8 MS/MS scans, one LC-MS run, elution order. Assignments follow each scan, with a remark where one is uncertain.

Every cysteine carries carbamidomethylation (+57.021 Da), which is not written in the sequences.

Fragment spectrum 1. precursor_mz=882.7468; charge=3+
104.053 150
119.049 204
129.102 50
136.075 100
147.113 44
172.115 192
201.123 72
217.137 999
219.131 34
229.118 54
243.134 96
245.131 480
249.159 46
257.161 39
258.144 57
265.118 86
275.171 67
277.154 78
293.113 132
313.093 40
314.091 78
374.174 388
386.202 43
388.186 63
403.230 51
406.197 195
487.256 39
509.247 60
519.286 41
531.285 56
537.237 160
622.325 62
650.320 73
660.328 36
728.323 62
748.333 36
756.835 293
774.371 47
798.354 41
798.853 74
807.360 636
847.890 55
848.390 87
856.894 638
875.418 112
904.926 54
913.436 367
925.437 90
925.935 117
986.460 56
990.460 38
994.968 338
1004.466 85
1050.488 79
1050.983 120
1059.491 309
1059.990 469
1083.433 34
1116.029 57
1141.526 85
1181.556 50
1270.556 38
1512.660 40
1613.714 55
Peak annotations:
m/z 104.053: immonium M
m/z 129.102: y1-H2O
m/z 136.075: immonium Y
m/z 147.113: y1
m/z 201.123: VT internal
m/z 217.137: ML-CO internal
m/z 243.134: LE internal
m/z 245.131: ML internal
m/z 249.159: YL-CO internal
m/z 257.161: a2
m/z 258.144: y2-NH3
m/z 265.118: EY-CO internal
m/z 275.171: y2
m/z 277.154: YL internal
m/z 293.113: EY internal
m/z 374.174: MLE internal
m/z 386.202: y3-NH3
m/z 388.186: LEY-H2O internal
m/z 403.230: y3
m/z 406.197: LEY internal
m/z 531.285: y4
m/z 537.237: MLEY internal
m/z 660.328: y5
m/z 728.323: y12(2+)
m/z 748.333: y13-NH3(2+)
m/z 756.835: y13(2+)
m/z 774.371: y6
m/z 798.354: y14-H2O(2+)
m/z 798.853: y14-NH3(2+)
m/z 807.360: y14(2+)
m/z 847.890: y15-H2O(2+)
m/z 848.390: y15-NH3(2+)
m/z 856.894: y15(2+)
m/z 875.418: y7
m/z 904.926: y16-NH3(2+)
m/z 913.436: y16(2+)
m/z 986.460: y8-H2O
m/z 994.968: y17(2+)
m/z 1004.466: y8
m/z 1050.488: y18-H2O(2+)
m/z 1050.983: y18-NH3(2+)
m/z 1059.491: y18(2+)
m/z 1059.990: y18(2+) 13C
m/z 1116.029: y19(2+)
m/z 1141.526: y9
m/z 1181.556: y20(2+)
m/z 1270.556: y10
m/z 1512.660: y13
m/z 1613.714: y14
Leading candidate: (+42.01)-NKMLEYLVTGGQEHETNEQQQK
Certainty: toss-up, 55%
Other contenders: NK(+42.01)MLEYLVTGGQEHETNEQQQK, long shot, 30%
Measured neutral mass: 2645.219 Da

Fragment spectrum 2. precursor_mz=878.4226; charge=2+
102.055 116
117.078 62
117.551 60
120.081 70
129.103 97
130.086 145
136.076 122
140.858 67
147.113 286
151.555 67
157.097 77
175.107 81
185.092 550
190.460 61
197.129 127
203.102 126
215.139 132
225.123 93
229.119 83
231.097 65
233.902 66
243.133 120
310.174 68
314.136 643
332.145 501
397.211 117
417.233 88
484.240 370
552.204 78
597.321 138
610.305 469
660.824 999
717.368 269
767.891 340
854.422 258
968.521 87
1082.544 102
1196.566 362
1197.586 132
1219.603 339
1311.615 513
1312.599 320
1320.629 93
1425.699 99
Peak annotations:
m/z 102.055: immonium E
m/z 129.103: y1-H2O
m/z 130.086: y1-NH3
m/z 136.076: immonium Y
m/z 147.113: y1
m/z 175.107: a2
m/z 185.092: b2-H2O
m/z 203.102: b2
m/z 215.139: EI-CO internal
m/z 225.123: EI-H2O internal
m/z 229.119: ID internal
m/z 231.097: TE internal
m/z 243.133: EI internal
m/z 310.174: y2
m/z 314.136: b3-H2O
m/z 332.145: b3
m/z 397.211: y3
m/z 484.240: y4
m/z 597.321: y5
m/z 854.422: y7
m/z 1082.544: y9
m/z 1196.566: y10
m/z 1311.615: y11
Leading candidate: TTEIDNN(+0.98)IEQISSYK
Certainty: likely, 80%
Other contenders: TTEIDN(+0.98)NIEQISSYK, long shot, 15%
Measured neutral mass: 1754.831 Da

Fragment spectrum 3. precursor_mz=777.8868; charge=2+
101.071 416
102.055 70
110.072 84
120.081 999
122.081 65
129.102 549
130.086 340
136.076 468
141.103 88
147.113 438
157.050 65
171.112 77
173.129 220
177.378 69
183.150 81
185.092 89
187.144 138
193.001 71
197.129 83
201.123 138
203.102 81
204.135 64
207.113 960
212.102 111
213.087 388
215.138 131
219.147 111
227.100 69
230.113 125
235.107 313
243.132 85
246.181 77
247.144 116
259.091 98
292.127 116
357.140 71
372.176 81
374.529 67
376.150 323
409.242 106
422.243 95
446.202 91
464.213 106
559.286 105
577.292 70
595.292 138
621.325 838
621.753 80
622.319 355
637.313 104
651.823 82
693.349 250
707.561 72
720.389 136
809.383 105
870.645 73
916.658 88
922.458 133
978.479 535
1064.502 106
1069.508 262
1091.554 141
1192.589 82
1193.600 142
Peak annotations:
m/z 101.071: immonium Q
m/z 102.055: immonium E
m/z 120.081: immonium F
m/z 129.102: y1-H2O
m/z 130.086: y1-NH3
m/z 136.076: immonium Y
m/z 147.113: y1
m/z 185.092: PD-CO internal
m/z 187.144: TL-CO internal
m/z 197.129: VP internal
m/z 207.113: a2
m/z 212.102: QT-H2O internal
m/z 213.087: PD internal
m/z 215.138: TL internal
m/z 230.113: QT internal
m/z 235.107: b2
m/z 243.132: LE internal
m/z 246.181: y2
m/z 259.091: EE internal
m/z 372.176: LEE internal
m/z 376.150: PDY internal
m/z 409.242: y3
m/z 446.202: b4-H2O
m/z 464.213: b4
m/z 559.286: b5-H2O
m/z 577.292: b5
m/z 621.325: y5
m/z 651.823: y11-H2O(2+)
m/z 720.389: y6
m/z 978.479: y8
m/z 1091.554: y9
m/z 1192.589: y10
Leading candidate: SFQTLEEVPDYVK
Certainty: near certain, 99%
Measured neutral mass: 1553.759 Da

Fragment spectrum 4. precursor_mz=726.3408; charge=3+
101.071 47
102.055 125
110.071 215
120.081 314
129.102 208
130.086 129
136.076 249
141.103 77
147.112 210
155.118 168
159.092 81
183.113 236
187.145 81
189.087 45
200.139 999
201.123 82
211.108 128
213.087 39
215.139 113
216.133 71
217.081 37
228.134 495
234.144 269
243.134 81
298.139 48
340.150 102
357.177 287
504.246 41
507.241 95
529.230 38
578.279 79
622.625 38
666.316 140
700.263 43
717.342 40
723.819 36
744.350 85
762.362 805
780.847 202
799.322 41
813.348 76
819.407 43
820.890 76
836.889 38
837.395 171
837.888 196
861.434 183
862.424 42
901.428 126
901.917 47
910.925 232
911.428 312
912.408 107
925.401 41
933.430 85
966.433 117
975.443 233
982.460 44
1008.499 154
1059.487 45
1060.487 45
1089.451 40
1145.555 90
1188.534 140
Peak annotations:
m/z 102.055: immonium E
m/z 110.071: immonium H
m/z 120.081: immonium F
m/z 129.102: y1-H2O
m/z 130.086: y1-NH3
m/z 147.112: y1
m/z 189.087: TD-CO internal
m/z 200.139: a2
m/z 211.108: b2-NH3
m/z 215.139: LE-CO internal
m/z 216.133: y2-H2O
m/z 217.081: TD internal
m/z 228.134: b2
m/z 234.144: y2
m/z 243.134: LE internal
m/z 340.150: b3-NH3
m/z 357.177: b3
m/z 504.246: b4
m/z 507.241: y5
m/z 578.279: y6
m/z 666.316: y13(2+)
m/z 723.819: y14(2+)
m/z 744.350: y8-H2O
m/z 762.362: y8
m/z 780.847: y15(2+)
m/z 837.395: y16(2+)
m/z 861.434: y9
m/z 901.917: y17-H2O(2+)
m/z 910.925: y17(2+)
m/z 911.428: y17(2+) 13C
m/z 966.433: y18-H2O(2+)
m/z 975.443: y18(2+)
m/z 1008.499: y10
m/z 1145.555: y11
Leading candidate: NLEFLNN(+0.98)GEHFVPSAGTDSK
Certainty: very likely, 95%
Other contenders: NLEFLN(+0.98)NGEHFVPSAGTDSK, long shot, 5%
Measured neutral mass: 2176.001 Da

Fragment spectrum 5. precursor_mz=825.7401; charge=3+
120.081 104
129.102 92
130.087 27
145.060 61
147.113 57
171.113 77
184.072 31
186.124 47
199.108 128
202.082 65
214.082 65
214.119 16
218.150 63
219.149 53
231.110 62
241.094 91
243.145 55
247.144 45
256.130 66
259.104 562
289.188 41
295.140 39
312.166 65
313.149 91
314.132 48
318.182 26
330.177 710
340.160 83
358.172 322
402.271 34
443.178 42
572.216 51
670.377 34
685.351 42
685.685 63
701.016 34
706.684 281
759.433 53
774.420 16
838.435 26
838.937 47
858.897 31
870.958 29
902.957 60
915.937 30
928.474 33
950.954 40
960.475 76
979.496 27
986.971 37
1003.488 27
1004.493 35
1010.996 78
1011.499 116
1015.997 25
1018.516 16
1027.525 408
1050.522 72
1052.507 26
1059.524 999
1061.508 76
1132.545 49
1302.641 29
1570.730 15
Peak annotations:
m/z 129.102: y1-H2O
m/z 130.087: y1-NH3
m/z 145.060: b2
m/z 147.113: y1
m/z 171.113: GL internal
m/z 184.072: b3-H2O
m/z 199.108: PT internal
m/z 202.082: b3
m/z 214.119: GGV internal
m/z 218.150: y2
m/z 231.110: a4
m/z 241.094: b4-H2O
m/z 259.104: b4
m/z 289.188: y3
m/z 314.132: PTD internal
m/z 330.177: a5
m/z 340.160: b5-H2O
m/z 358.172: b5
m/z 402.271: y4
m/z 443.178: PTDE internal
m/z 572.216: PTDEE internal
m/z 838.435: y15(2+)
m/z 838.937: y15(2+) 13C
m/z 870.958: y16-CH4SO(2+)
m/z 902.957: y16(2+)
m/z 928.474: y17-CH4SO(2+)
m/z 960.475: y17(2+)
m/z 1010.996: y18(2+)
m/z 1011.499: y18(2+) 13C
m/z 1027.525: y19-CH4SO(2+)
m/z 1050.522: y19-H2O(2+)
m/z 1059.524: y19(2+)
Leading candidate: SGGGVPTDEEQATGLEREIM(+15.99)LAAK
Certainty: near certain, 99%
Measured neutral mass: 2474.198 Da

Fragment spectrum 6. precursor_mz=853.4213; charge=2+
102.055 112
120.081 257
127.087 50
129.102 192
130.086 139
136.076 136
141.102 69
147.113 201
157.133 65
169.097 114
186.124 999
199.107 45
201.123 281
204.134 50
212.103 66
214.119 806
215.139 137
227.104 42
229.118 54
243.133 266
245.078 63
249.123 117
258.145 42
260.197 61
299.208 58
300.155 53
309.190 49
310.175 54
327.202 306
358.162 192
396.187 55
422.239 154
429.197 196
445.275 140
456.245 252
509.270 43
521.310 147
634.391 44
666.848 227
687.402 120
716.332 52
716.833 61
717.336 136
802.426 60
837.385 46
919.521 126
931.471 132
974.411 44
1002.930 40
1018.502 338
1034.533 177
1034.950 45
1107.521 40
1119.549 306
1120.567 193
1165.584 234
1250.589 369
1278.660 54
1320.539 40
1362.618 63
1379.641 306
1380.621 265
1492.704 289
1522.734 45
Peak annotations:
m/z 102.055: immonium E
m/z 129.102: y1-H2O
m/z 130.086: y1-NH3
m/z 147.113: y1
m/z 186.124: a2
m/z 201.123: DL-CO internal
m/z 214.119: b2
m/z 215.139: LE-CO internal
m/z 229.118: DL internal
m/z 243.133: LE internal
m/z 245.078: ED internal
m/z 260.197: y2
m/z 299.208: a3
m/z 309.190: b3-H2O
m/z 310.175: b3-NH3
m/z 327.202: b3
m/z 358.162: EDL internal
m/z 445.275: y4
m/z 456.245: b4
m/z 687.402: y6
m/z 802.426: y7
m/z 931.471: y8
m/z 1018.502: y9
m/z 1119.549: y10
m/z 1250.589: y11
m/z 1362.618: y12-NH3
m/z 1379.641: y12
m/z 1492.704: y13
Leading candidate: NVLEMTSEDLENALK
Certainty: near certain, 99%
Measured neutral mass: 1704.828 Da

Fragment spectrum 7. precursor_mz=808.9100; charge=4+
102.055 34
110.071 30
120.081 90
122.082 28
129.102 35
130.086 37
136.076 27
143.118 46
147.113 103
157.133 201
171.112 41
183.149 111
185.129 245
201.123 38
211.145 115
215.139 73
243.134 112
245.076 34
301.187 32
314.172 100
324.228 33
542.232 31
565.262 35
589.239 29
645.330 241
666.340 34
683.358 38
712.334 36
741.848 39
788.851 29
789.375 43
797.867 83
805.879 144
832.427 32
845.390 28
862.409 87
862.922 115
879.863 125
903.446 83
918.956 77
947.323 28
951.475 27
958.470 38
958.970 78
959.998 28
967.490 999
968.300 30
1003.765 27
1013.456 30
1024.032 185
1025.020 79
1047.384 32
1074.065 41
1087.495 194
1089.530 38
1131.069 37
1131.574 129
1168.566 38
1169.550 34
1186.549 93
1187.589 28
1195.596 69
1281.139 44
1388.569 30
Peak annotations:
m/z 102.055: immonium E
m/z 110.071: immonium H
m/z 129.102: y1-H2O
m/z 130.086: y1-NH3
m/z 143.118: GL-CO internal
m/z 147.113: y1
m/z 157.133: a2
m/z 171.112: GL internal
m/z 183.149: LP-CO internal
m/z 185.129: b2
m/z 211.145: LP internal
m/z 215.139: LE-CO internal
m/z 243.134: LE internal
m/z 245.076: ED internal
m/z 314.172: b3
m/z 324.228: LPL internal
m/z 645.330: y17(3+)
m/z 712.334: b9-H2O
m/z 741.848: y13(2+)
m/z 789.375: y7
m/z 805.879: y14(2+)
m/z 862.409: y15(2+)
m/z 918.956: y16(2+)
m/z 958.470: y17-H2O(2+)
m/z 958.970: y17-NH3(2+)
m/z 967.490: y17(2+)
m/z 1024.032: y18(2+)
m/z 1087.495: b12
m/z 1131.069: y20(2+)
m/z 1168.566: y10
m/z 1186.549: b13
m/z 1195.596: y21(2+)
Leading candidate: ALEAGGSSGLEDVLPLLQQADELHRGDEQGK
Certainty: very likely, 90%
Measured neutral mass: 3231.611 Da

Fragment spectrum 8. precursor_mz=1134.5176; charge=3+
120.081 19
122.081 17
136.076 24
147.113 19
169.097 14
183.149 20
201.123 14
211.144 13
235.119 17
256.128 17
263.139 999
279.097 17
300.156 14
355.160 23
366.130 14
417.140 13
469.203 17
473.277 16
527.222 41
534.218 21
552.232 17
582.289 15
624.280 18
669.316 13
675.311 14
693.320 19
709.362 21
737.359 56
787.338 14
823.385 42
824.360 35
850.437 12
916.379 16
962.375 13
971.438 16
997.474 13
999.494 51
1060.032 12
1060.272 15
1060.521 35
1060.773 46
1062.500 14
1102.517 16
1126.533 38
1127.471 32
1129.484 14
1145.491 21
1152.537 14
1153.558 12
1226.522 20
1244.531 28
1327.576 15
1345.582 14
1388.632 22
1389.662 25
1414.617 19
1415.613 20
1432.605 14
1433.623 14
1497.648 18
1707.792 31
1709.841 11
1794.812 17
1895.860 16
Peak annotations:
m/z 120.081: immonium F
m/z 136.076: immonium Y
m/z 169.097: PA internal
m/z 183.149: LP-CO internal
m/z 201.123: VT internal
m/z 211.144: LP internal
m/z 235.119: PH internal
m/z 256.128: SPA internal
m/z 263.139: y2
m/z 279.097: b2
m/z 355.160: PAAD internal
m/z 366.130: b3
m/z 469.203: PAADN internal
m/z 473.277: y4
m/z 527.222: PHYE internal
m/z 534.218: b5-H2O
m/z 552.232: b5
m/z 582.289: PAADNI internal
m/z 624.280: PHYEP internal
m/z 737.359: PHYEPI internal
m/z 999.494: y8
m/z 1127.471: b11-H2O
m/z 1145.491: b11
m/z 1226.522: b12-H2O
m/z 1244.531: b12
m/z 1327.576: b13-H2O
m/z 1345.582: b13
m/z 1388.632: y11
m/z 1414.617: b14-H2O
m/z 1415.613: b14-NH3
m/z 1432.605: b14
Leading candidate: YDSSVSGQSSFVTSPAADNIEM(+15.99)LPHYEPIPF
Certainty: very likely, 90%
Measured neutral mass: 3400.531 Da

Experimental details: Sample species: Homo sapiens. Sample details: method: Q Exactive, LC-MS/MS. Which fragmentation method? HCD.